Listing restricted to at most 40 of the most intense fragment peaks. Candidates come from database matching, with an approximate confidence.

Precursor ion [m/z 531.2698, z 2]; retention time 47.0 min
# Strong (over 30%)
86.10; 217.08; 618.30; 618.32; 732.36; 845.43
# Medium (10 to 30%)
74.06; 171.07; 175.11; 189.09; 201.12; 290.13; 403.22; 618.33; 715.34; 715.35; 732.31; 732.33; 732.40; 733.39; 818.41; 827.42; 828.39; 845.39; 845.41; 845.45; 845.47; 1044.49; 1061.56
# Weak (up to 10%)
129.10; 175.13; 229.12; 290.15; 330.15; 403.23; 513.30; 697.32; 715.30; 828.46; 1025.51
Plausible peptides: {"TDLNSQIDR": 0.99}
Formula: C42H72N14O18
Intensity explained: 48%
Bond coverage: 6 of 8
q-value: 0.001
Measured neutral mass: 1060.525 Da
Order taken from the database: T1-D2, S5-Q6
Fragment annotation: a1 74.06, imm. L/I 86.10, y1 175.11, a2 189.09, b2 217.08, internal DL 229.12, y2 290.15, y3 403.23, y5 618.32, y6-NH3 715.34, y6 732.36, y7-H2O 827.42, y7 845.45

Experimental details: Proteins were digested with trypsin. What were the spectra measured on? TripleTOF 5600.